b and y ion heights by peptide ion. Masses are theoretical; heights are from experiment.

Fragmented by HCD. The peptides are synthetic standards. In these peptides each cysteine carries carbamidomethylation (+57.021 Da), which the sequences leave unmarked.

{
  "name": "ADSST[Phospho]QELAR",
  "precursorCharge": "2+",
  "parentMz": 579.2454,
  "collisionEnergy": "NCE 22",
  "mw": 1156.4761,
  "ions": [[175.119, 25.0, "y(1)"], [187.071, 24.0, "b(2)"], [246.156, 40.0, "y(2)"], [274.103, 24.0, "b(3)"], [359.240, 27.0, "y(3)"], [361.135, 6.0, "b(4)"], [442.697, 4.0, "y(7)^2"], [486.213, 100.0, "y(8)^2"], [488.283, 38.0, "y(4)"], [543.727, 28.0, "y(9)^2"], [616.341, 22.0, "y(5)"], [670.208, 6.0, "b(6)"], [797.355, 18.0, "y(6)"], [799.251, 13.0, "b(7)"], [884.387, 21.0, "y(7)"], [912.335, 11.0, "b(8)"], [971.419, 30.0, "y(8)"], [983.372, 8.0, "b(9)"], [1086.446, 1.0, "y(9)"]]
}

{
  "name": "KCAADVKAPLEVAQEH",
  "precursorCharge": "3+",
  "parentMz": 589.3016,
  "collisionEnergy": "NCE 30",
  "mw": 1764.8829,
  "ions": [[156.077, 51.6, "y(1)"], [285.119, 14.5, "y(2)"], [289.133, 11.3, "b(2)"], [422.721, 35.5, "b(8)^2"], [461.735, 100.0, "y(8)^2"], [484.215, 64.5, "y(4)"], [497.254, 24.2, "y(9)^2"], [527.789, 8.1, "b(10)^2"], [546.234, 43.5, "b(5)"], [583.283, 41.9, "y(5)"], [592.311, 9.7, "b(11)^2"], [610.835, 30.6, "y(11)^2"], [641.845, 11.3, "b(12)^2"], [645.302, 54.8, "b(6)"], [668.349, 6.5, "y(12)^2"], [677.363, 8.1, "b(13)^2"], [712.326, 46.8, "y(6)"], [739.386, 22.6, "y(14)^2"], [741.393, 8.1, "b(14)^2"], [773.397, 22.6, "b(7)"], [805.914, 8.1, "b(15)^2"], [819.401, 53.2, "y(15)^2"], [825.410, 29.0, "y(7)"], [844.435, 40.3, "b(8)"], [922.463, 98.3, "y(8)"], [993.500, 29.0, "y(9)"], [1121.595, 6.5, "y(10)"]]
}

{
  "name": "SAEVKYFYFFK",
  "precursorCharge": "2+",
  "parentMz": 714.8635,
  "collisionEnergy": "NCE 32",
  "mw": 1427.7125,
  "ions": [[147.113, 35.0, "y(1)"], [159.076, 57.0, "b(2)"], [288.119, 100.0, "b(3)"], [294.181, 51.0, "y(2)"], [387.187, 15.0, "b(4)"], [441.250, 24.0, "y(3)"], [515.282, 3.0, "b(5)"], [521.773, 11.0, "y(7)^2"], [571.308, 10.0, "y(8)^2"], [604.313, 21.0, "y(4)"], [635.829, 7.0, "y(9)^2"], [671.348, 8.0, "y(10)^2"], [678.346, 12.0, "b(6)"], [751.381, 26.0, "y(5)"], [825.414, 15.0, "b(7)"], [914.445, 65.0, "y(6)"], [988.477, 15.0, "b(8)"], [1042.540, 54.0, "y(7)"], [1135.546, 10.0, "b(9)"], [1141.608, 22.0, "y(8)"], [1270.651, 11.0, "y(9)"], [1282.614, 2.0, "b(10)"]]
}

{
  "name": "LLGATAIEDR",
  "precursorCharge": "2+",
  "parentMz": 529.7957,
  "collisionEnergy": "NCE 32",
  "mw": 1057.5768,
  "ions": [[175.119, 8.0, "y(1)"], [227.175, 20.0, "b(2)"], [284.197, 13.0, "b(3)"], [290.146, 5.0, "y(2)"], [355.234, 2.0, "b(4)"], [419.188, 5.0, "y(3)"], [473.254, 2.0, "y(9)^2"], [532.273, 9.0, "y(4)"], [603.310, 13.0, "y(5)"], [704.357, 23.0, "y(6)"], [775.394, 7.0, "y(7)"], [832.416, 100.0, "y(8)"], [945.500, 10.0, "y(9)"]]
}

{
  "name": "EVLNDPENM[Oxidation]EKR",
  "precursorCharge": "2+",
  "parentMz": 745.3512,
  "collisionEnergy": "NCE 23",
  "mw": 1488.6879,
  "ions": [[175.119, 7.1, "y(1)"], [229.118, 23.2, "b(2)"], [303.214, 8.9, "y(2)"], [342.202, 10.7, "b(3)"], [432.257, 1.8, "y(3)"], [456.245, 5.4, "b(4)"], [460.219, 21.4, "y(7)^2"], [517.732, 3.6, "y(8)^2"], [571.272, 44.7, "b(5)"], [574.754, 23.2, "y(9)^2"], [631.296, 67.9, "y(10)^2"], [680.830, 10.7, "y(11)^2"], [693.335, 7.1, "y(5)"], [797.368, 1.8, "b(7)"], [919.430, 100.0, "y(7)"], [1034.457, 19.6, "y(8)"], [1148.500, 17.9, "y(9)"], [1187.489, 3.6, "b(10)"], [1261.584, 7.1, "y(10)"], [1315.583, 1.8, "b(11)"]]
}

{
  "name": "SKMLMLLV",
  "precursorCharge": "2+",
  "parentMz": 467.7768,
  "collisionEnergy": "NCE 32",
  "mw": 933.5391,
  "ions": [[118.086, 74.0, "y(1)"], [216.134, 18.0, "b(2)"], [231.170, 62.0, "y(2)"], [347.175, 13.0, "b(3)"], [460.259, 33.0, "b(4)"], [591.299, 75.0, "b(5)"], [704.383, 100.0, "b(6)"], [817.467, 17.0, "b(7)"]]
}

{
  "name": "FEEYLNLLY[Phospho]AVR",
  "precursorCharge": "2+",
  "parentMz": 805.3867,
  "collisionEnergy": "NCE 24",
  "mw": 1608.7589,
  "ions": [[175.119, 14.0, "y(1)"], [274.187, 8.0, "y(2)"], [277.118, 43.0, "b(2)"], [345.224, 16.0, "y(3)"], [406.161, 44.0, "b(3)"], [464.736, 2.0, "y(7)^2"], [521.278, 2.0, "y(8)^2"], [569.224, 26.0, "b(4)"], [588.254, 46.0, "y(4)"], [602.810, 4.0, "y(9)^2"], [667.331, 16.0, "y(10)^2"], [682.308, 20.0, "b(5)"], [701.338, 67.0, "y(5)"], [731.853, 4.0, "y(11)^2"], [814.422, 42.0, "y(6)"], [909.435, 14.0, "b(7)"], [928.465, 100.0, "y(7)"], [1022.519, 6.0, "b(8)"], [1041.549, 55.0, "y(8)"], [1204.613, 36.0, "y(9)"], [1265.549, 4.0, "b(9)"], [1333.655, 20.0, "y(10)"], [1336.586, 2.0, "b(10)"], [1435.655, 3.0, "b(11)"]]
}

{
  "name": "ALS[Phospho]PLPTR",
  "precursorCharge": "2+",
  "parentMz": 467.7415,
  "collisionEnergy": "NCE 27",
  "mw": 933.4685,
  "ions": [[175.119, 4.0, "y(1)"], [185.128, 20.0, "b(2)"], [276.167, 2.0, "y(2)"], [292.182, 21.0, "y(5)^2"], [352.127, 29.0, "b(3)"], [373.219, 82.0, "y(3)"], [375.681, 1.0, "y(6)^2"], [432.223, 4.0, "y(7)^2"], [486.303, 19.0, "y(4)"], [562.264, 1.0, "b(5)"], [583.356, 100.0, "y(5)"], [750.355, 28.0, "y(6)"]]
}

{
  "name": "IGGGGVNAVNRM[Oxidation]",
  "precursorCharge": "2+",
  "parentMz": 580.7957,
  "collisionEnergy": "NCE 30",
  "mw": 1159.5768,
  "ions": [[166.053, 6.0, "y(1)"], [171.113, 18.0, "b(2)"], [228.134, 10.0, "b(3)"], [285.156, 9.0, "b(4)"], [322.154, 10.0, "y(2)"], [342.177, 8.0, "b(5)"], [360.677, 3.0, "y(6)^2"], [410.211, 2.0, "y(7)^2"], [436.197, 49.0, "y(3)"], [438.721, 2.0, "y(8)^2"], [441.246, 13.0, "b(6)"], [467.232, 3.0, "y(9)^2"], [495.743, 8.0, "y(10)^2"], [498.273, 3.0, "b(11)^2"], [524.254, 19.0, "y(11)^2"], [535.266, 46.0, "y(4)"], [555.289, 7.0, "b(7)"], [606.303, 43.0, "y(5)"], [626.326, 6.0, "b(8)"], [720.346, 100.0, "y(6)"], [725.394, 2.0, "b(9)"], [819.414, 12.0, "y(7)"], [876.436, 16.0, "y(8)"], [933.457, 10.0, "y(9)"], [990.479, 18.0, "y(10)"], [995.538, 2.0, "b(11)"], [1047.500, 45.0, "y(11)"]]
}

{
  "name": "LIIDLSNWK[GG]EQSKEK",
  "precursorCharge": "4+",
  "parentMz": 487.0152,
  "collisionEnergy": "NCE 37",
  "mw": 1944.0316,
  "ions": [[147.113, 95.0, "y(1)"], [227.175, 81.0, "b(2)"], [276.155, 45.0, "y(2)"], [404.250, 21.0, "y(3)"], [455.286, 38.0, "b(4)"], [491.282, 41.0, "y(4)"], [495.764, 23.0, "y(7)^2"], [588.804, 62.0, "y(8)^2"], [619.341, 28.0, "y(5)"], [645.826, 36.0, "y(9)^2"], [689.341, 56.0, "y(10)^2"], [748.384, 100.0, "y(6)"], [803.397, 46.0, "y(12)^2"], [990.521, 76.0, "y(7)"], [1176.601, 30.0, "y(8)"]]
}

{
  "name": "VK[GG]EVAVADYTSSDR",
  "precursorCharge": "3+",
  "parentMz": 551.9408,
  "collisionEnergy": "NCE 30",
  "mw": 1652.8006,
  "ions": [[175.119, 14.0, "y(1)"], [283.132, 4.0, "y(5)^2"], [290.146, 4.0, "y(2)"], [321.184, 4.0, "b(5)^2"], [342.214, 5.0, "b(2)"], [364.664, 6.0, "y(6)^2"], [370.719, 7.0, "b(6)^2"], [377.178, 14.0, "y(3)"], [463.751, 5.0, "b(8)^2"], [464.210, 75.0, "y(4)"], [471.256, 13.0, "b(3)"], [545.282, 3.0, "b(9)^2"], [565.258, 100.0, "y(5)"], [570.325, 18.0, "b(4)"], [595.806, 3.0, "b(10)^2"], [641.362, 85.0, "b(5)"], [728.321, 48.0, "y(6)"], [740.430, 54.0, "b(6)"], [811.467, 11.0, "b(7)"], [843.348, 47.0, "y(7)"], [914.385, 33.0, "y(8)"], [926.494, 31.0, "b(8)"]]
}

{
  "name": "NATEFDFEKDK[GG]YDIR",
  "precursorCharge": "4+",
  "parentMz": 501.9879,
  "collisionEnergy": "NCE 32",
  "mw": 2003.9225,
  "ions": [[175.119, 14.0, "y(1)"], [186.087, 12.0, "b(2)"], [287.135, 2.0, "b(3)"], [288.203, 100.0, "y(2)"], [403.230, 18.0, "y(3)"], [416.178, 4.0, "b(4)"], [526.280, 17.0, "y(7)^2"], [566.293, 17.0, "y(4)"], [590.801, 16.0, "y(8)^2"], [664.336, 26.0, "y(9)^2"], [678.273, 1.0, "b(6)"], [721.849, 23.0, "y(10)^2"], [795.383, 23.0, "y(11)^2"], [808.431, 8.0, "y(5)"], [859.905, 5.0, "y(12)^2"], [923.458, 15.0, "y(6)"], [1051.553, 7.0, "y(7)"], [1180.596, 2.0, "y(8)"]]
}

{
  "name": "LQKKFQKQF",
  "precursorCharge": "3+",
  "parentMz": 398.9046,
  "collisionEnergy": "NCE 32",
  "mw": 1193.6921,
  "ions": [[166.086, 100.0, "y(1)"], [242.150, 36.0, "b(2)"], [294.145, 30.2, "y(2)"], [323.208, 4.7, "b(5)^2"], [413.235, 9.3, "y(6)^2"], [422.240, 45.3, "y(3)"], [451.285, 12.8, "b(7)^2"], [477.282, 47.7, "y(7)^2"], [541.311, 15.1, "y(8)^2"], [550.298, 16.3, "y(4)"], [645.408, 4.7, "b(5)"], [697.367, 20.9, "y(5)"], [773.467, 7.0, "b(6)"], [825.462, 33.7, "y(6)"]]
}

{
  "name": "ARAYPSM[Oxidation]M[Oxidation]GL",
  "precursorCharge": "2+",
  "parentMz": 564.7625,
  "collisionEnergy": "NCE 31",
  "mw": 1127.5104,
  "ions": [[132.102, 11.0, "y(1)"], [189.123, 12.0, "y(2)"], [228.146, 7.0, "b(2)"], [280.153, 5.0, "b(5)^2"], [299.183, 13.0, "b(3)"], [336.159, 30.0, "y(3)"], [397.187, 14.0, "b(7)^2"], [462.246, 100.0, "b(4)"], [470.704, 9.0, "b(8)^2"], [483.194, 7.0, "y(4)"], [559.299, 11.0, "b(5)"], [646.331, 32.0, "b(6)"], [667.279, 31.0, "y(6)"], [793.366, 57.0, "b(7)"], [940.402, 10.0, "b(8)"], [997.423, 11.0, "b(9)"]]
}